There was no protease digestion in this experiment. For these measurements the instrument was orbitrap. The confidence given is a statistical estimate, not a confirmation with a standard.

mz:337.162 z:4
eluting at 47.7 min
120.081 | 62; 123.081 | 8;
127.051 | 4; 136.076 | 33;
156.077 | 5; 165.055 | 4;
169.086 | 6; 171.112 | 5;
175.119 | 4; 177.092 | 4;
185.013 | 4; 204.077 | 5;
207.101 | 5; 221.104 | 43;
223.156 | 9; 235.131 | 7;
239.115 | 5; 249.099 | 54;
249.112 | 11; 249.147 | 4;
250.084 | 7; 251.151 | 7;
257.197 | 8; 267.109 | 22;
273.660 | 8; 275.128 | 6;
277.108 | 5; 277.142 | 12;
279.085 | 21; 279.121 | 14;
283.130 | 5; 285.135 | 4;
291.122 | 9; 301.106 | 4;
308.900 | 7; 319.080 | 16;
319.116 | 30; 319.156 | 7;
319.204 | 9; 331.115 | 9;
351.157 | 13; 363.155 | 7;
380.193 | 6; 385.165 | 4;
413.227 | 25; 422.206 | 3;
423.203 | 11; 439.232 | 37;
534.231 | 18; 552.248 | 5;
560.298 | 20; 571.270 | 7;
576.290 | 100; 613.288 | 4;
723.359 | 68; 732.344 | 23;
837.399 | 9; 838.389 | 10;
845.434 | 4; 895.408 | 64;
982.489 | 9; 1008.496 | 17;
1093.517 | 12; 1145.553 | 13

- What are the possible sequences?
  AEHLGDFHRTY
Reliability: secure
Other contenders: none in contention

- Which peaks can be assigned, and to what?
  {"120.081": "immonium F", "136.076": "immonium Y", "171.112": "int. LG", "223.156": "int. HL-CO", "239.115": "int. EH-CO", "249.099": "int. EH-H2O", "251.151": "int. HL", "267.109": "int. EH", "283.130": "y2", "285.135": "int. FH", "380.193": "int. EHL", "422.206": "y3-NH3", "423.203": "int. HLGD", "439.232": "y3", "576.290": "y4", "723.359": "y5", "838.389": "y6", "895.408": "y7", "1008.496": "y8", "1145.553": "y9"}

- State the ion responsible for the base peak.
  The peak at m/z 576.290 is the ion y4, which here means the last 4 residues (HRTY), charge 1+.

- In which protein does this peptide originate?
  Proteasome inhibitor PI31 subunit (PSMF1, Q92530), residues 114 to 124.

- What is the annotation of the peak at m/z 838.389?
  The signal at m/z 838.389 is annotated y6: the last 6 residues (DFHRTY), charge 1+.